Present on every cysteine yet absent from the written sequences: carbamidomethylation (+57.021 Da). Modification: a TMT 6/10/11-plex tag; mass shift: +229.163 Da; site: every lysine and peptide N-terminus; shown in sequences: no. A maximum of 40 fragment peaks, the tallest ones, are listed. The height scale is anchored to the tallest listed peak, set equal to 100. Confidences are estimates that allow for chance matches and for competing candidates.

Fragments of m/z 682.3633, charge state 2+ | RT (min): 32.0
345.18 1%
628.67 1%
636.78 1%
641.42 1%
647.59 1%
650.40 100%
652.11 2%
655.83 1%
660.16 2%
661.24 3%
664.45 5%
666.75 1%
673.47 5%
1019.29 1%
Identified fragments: 345.18 y3; 673.47 p-H2O 2+
Suggested sequence: M[Oxidation]SQQVAELGR
Chance of being right: 0.60
Not ruled out: none
Precursor neutral mass: 1362.712 Da

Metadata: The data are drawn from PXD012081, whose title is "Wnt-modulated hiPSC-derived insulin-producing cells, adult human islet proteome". The specimen is from Homo sapiens. Experimental condition: run type: fraction series; material: hiPSC-derived pancreatic endocrine cells and adult pancreatic islets (mixed in TMT pool); extract: basic pH reversed-phase peptide fraction. Proteolysis was carried out with trypsin. Precursors were fragmented using CID; instrument: Orbitrap Fusion. Fragment masses are of low resolution, good to about 0.5 m/z.